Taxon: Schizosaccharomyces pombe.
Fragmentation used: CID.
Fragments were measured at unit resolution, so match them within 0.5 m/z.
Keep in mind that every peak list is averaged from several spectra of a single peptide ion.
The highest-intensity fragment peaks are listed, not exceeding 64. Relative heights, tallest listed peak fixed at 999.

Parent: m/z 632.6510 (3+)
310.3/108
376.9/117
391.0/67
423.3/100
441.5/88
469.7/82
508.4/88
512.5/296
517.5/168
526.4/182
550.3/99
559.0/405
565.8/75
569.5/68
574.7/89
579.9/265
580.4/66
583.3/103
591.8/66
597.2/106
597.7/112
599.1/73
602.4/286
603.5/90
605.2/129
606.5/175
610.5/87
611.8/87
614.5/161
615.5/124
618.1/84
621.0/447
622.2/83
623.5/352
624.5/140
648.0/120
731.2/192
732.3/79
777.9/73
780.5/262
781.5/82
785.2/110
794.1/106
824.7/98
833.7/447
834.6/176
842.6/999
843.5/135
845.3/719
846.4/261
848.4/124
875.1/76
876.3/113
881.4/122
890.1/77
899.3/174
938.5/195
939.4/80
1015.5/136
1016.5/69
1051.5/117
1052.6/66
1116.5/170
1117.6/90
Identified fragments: 310.3 [y2 +YK], 602.4 [y4 +YE], 731.2 [y5 +E], 845.3 [y6 +N], 423.3 [y6^2+], 1015.5 [y8 +GI], 508.4 [y8^2+], 1116.5 [y9 +T], 559.0 [y9^2+], 777.9 [y13^2+], 842.6 [y14^2+ +E], 899.3 [y15^2+ +L], 580.4 [b5], 780.5 [b7 +TV], 391.0 [b7^2+], 881.4 [b8 +T], 441.5 [b8^2+], 938.5 [b9 +G], 469.7 [b9^2+], 1051.5 [b10 +I], 526.4 [b10^2+], 583.3 [b11^2+ +N], 648.0 [b12^2+ +E], 794.1 [b14^2+ +YE], 890.1 [y15-18^2+], 517.5 [b10-18^2+], 603.5 [y4 13C], 732.3 [y5 13C], 781.5 [b7 13C], 846.4 [y6 13C], 939.4 [b9 13C], 1016.5 [y8 13C], 1052.6 [b10 13C], 1117.6 [y9 13C]
Top hit: VLETHTVTGINEYEYK
Confidence in the match: 99%
Modified residues: none
Calculated mass: 1894.9313 Da
Intensity explained: 57%
Protein: Nucleoporin pom152 (pom152, O94385)
Protein's organism: Schizosaccharomyces pombe
Order not shown by the fragments: T4-H5, T6-V7, Y13-E14, Y15-K16